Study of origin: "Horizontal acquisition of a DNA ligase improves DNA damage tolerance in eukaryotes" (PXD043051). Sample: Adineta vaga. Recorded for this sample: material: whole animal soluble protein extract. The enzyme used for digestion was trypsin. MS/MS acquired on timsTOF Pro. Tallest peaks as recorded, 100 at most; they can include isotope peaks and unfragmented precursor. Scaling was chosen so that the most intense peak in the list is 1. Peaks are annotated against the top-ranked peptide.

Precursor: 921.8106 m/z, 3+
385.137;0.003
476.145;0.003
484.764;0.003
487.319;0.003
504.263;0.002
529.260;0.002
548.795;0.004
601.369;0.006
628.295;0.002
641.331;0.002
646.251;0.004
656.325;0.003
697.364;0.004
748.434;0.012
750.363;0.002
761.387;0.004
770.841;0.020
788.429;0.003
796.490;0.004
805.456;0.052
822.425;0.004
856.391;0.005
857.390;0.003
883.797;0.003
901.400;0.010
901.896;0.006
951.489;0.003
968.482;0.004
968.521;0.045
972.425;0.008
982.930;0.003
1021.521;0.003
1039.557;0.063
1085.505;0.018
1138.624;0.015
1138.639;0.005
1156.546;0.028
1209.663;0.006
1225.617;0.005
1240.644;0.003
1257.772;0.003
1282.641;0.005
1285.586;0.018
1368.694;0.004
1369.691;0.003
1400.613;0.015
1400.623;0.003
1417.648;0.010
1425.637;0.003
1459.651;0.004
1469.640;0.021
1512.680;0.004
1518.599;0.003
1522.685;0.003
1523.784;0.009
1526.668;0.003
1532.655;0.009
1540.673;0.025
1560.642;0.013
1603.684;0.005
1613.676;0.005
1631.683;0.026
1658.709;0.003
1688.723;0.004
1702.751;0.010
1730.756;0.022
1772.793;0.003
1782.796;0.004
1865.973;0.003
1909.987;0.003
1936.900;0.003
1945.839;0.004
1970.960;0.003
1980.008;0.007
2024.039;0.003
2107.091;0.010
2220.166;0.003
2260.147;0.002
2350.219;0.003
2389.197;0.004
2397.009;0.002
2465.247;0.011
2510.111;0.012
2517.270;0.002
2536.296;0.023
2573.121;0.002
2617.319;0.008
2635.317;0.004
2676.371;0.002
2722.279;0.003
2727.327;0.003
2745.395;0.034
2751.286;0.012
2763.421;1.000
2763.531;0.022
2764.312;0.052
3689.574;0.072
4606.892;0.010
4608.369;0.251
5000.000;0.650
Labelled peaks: 504.263: y4, 641.331: y5 +H, 1039.557: y9, 548.795: y10 2+ +G, 1225.617: y11 +E, 1282.641: y12 +G, 1523.784: y14 +QL, 1980.008: y18, 2350.219: y21 +EIK, 2465.247: y22 +D, 822.425: y22 3+, 2536.296: y23 +A, 883.797: y24 3+ +L, 656.325: b6, 1240.644: b11, 1368.694: b12 +Q, 1909.987: b18, 2024.039: b19 +N, 2260.147: b21 +VH, 2617.319: b24 +DLE, 761.387: b14-NH3 2+, 2763.421: precursor, 1369.691: b12 isotope
First choice: NLADEIKDLIDQLGEGGKNVHDLEK - 30% / NLADEIKDLIDQLGEGGKNVHELDK - 30%
Measured neutral mass: 2762.410 Da